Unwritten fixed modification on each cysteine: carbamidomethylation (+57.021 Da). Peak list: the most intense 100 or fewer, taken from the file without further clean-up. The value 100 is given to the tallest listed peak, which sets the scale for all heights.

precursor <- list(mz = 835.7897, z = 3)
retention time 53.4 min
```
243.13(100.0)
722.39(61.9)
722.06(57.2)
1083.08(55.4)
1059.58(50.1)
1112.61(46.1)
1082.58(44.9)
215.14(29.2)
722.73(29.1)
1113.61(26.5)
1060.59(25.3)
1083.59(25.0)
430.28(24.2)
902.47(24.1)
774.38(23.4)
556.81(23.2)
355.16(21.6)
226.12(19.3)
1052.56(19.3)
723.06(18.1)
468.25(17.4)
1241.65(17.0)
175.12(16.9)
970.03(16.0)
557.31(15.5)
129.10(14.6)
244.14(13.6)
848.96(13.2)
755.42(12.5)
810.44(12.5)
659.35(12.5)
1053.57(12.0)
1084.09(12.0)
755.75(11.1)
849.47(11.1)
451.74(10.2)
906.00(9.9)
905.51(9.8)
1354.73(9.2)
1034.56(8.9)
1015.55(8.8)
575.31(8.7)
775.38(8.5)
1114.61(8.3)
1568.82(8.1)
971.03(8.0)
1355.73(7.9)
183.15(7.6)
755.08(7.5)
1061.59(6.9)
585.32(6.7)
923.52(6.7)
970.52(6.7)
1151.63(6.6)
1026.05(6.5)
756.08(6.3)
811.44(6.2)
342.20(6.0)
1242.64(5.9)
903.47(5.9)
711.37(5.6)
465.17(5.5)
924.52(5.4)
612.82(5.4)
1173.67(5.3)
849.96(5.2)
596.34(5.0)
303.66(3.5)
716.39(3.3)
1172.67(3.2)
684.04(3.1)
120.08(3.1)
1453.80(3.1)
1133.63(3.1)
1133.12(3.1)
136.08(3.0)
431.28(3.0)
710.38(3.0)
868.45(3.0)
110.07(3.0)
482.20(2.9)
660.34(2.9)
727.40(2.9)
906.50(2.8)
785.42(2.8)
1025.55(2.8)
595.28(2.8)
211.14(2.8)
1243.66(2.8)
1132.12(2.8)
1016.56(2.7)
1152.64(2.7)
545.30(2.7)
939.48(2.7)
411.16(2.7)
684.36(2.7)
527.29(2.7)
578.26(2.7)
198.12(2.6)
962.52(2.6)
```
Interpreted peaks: y1 at 175.12, y4 at 430.28, y5 at 545.30, y6 at 659.35, y7 at 774.38, y8 at 902.47, y8++ at 451.74, y9 at 1015.55, y10 at 1112.61, y10++ at 556.81, y11 at 1241.65, y12 at 1354.73, y13 at 1453.80, y13++ at 727.40, y14 at 1568.82, y15++ at 848.96, y16++ at 905.51, y17++ at 970.03, y19++ at 1082.58, y19+++ at 722.06, y20++ at 1132.12, y20+++ at 755.08, b2 at 243.13, b3 at 342.20, b9 at 1052.56, b10 at 1151.63, y5-H2O at 527.29, y18-NH3++ at 1025.55, b9-H2O at 1034.56, a2 at 215.14, internal PI-CO at 183.15, internal PQ-CO at 198.12, internal PI at 211.14, internal PQ at 226.12, internal PQE at 355.16, internal PQEI at 468.25, internal PQEIK at 596.34, internal PQEIKD at 711.37, b2 iso1 at 244.14, y4 iso1 at 431.28, y10++ iso1 at 557.31, y6 iso1 at 660.34, y19+++ iso1 at 722.39, y19+++ iso2 at 722.73, y19+++ iso3 at 723.06, y20+++ iso1 at 755.42, y20+++ iso2 at 755.75, y20+++ iso3 at 756.08, y7 iso1 at 775.38, y15++ iso1 at 849.47, y15++ iso2 at 849.96, y8 iso1 at 903.47, y16++ iso1 at 906.00, y16++ iso2 at 906.50, y17++ iso1 at 970.52, y17++ iso2 at 971.03, y9 iso1 at 1016.56, y18-NH3++ iso1 at 1026.05, b9 iso1 at 1053.57, y19++ iso1 at 1083.08, y19++ iso2 at 1083.59, y19++ iso3 at 1084.09, y10 iso1 at 1113.61, y10 iso2 at 1114.61, b10 iso1 at 1152.64, y11 iso1 at 1242.64, y12 iso1 at 1355.73
Ranked matches:
1) LEVPQEIKDVIEPIKDNDAAIR [99%]
Modified residues: none | Elemental formula: C110H185N29O37 | Error: -0.5 ppm | Intensity explained: 83% | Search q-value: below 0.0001 | Protein match: Methylenetetrahydrofolate reductase (NADPH) (MTHFR, P42898) | Protein positions: 274-295 | Organism: Homo sapiens | Neutral mass: 2504.347 Da | Order not fixed by the main ion series: L1-E2, P4-Q5, A19-I21

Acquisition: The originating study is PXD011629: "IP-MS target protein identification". Recorded for this sample: material: SDS-PAGE gel band of immunoprecipitate; treatment: immunoprecipitation with monoclonal antibody; extract: antibody pull-down, in-gel digest. Proteolytic enzyme: trypsin. The data were collected using HCD fragmentation.